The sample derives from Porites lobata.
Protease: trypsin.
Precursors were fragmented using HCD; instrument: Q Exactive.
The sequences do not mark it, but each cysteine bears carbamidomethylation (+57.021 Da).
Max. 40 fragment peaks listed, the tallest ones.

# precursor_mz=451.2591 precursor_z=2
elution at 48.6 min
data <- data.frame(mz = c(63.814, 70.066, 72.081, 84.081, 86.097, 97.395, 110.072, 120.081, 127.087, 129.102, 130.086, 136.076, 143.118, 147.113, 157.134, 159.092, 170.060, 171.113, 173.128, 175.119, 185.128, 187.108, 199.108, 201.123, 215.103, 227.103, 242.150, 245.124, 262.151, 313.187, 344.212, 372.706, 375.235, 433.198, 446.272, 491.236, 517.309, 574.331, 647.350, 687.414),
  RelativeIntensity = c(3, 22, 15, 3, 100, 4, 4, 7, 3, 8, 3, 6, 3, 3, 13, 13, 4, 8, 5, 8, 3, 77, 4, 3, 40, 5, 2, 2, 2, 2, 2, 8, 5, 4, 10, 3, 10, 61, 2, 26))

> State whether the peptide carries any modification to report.
No.

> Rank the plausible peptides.
DVIGAALSR - 99%

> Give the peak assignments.
* 86.10 = imm. L/I
* 187.11 = a2
* 574.33 = y6
* 215.10 = b2
* 687.41 = y7
* 72.08 = imm. V
* 157.13 = AL-CO internal
* 517.31 = y5
* 446.27 = y4
* 175.12 = y1
* 171.11 = IG internal
* 375.24 = y3
* 173.13 = LS-CO internal
* 185.13 = AL internal
* 143.12 = IG-CO internal
* 201.12 = LS internal
* 313.19 = IGAA internal
* 344.21 = y7^2
* 242.15 = IGA internal
* 262.15 = y2
* 245.12 = y2-NH3

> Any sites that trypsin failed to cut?
It has none.

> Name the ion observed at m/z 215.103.
m/z 215.103 is due to b2, that is, the first 2 residues (DV), charge 1+.

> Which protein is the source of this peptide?
Dihydropyrimidine dehydrogenase [NADP(+)] (PLOB_00007355, A0ABN8QN57), residues 922 to 930.

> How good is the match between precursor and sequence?
Expected m/z 451.2587; deviation +0.8 ppm.